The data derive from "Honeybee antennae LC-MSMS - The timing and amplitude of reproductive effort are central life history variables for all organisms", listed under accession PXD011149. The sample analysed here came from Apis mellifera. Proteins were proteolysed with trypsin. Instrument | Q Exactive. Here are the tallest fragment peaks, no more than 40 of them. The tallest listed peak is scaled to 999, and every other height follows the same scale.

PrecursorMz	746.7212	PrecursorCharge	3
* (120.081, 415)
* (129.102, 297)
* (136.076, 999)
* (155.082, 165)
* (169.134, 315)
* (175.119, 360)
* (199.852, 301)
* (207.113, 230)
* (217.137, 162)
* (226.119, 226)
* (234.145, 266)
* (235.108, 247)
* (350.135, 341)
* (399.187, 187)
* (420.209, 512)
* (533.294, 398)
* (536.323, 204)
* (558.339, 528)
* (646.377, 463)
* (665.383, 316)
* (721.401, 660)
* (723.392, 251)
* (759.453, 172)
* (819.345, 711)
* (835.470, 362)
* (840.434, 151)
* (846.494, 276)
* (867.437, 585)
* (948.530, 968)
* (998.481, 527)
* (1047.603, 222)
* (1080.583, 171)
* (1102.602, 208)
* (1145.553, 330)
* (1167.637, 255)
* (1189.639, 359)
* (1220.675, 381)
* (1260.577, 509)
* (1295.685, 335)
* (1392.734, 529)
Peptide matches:
* LC(+57.02)GSGFQSIVSGAQSILLGESK (probable)
Modifications: carbamidomethylation on C2; Formula: C96H160N26O33S; Explained intensity: 26%; Bond coverage: 7 of 21; Protein's organism: Apis mellifera; Precursor neutral mass: 2237.142 Da
What each peak is: immonium F = 120.081, y1-18 = 129.102, y2 = 234.145, y4 = 420.209, y5 = 533.294, y6 = 646.377, b8-18 = 819.345, y8 = 846.494, y11 = 1102.602, y12 = 1189.639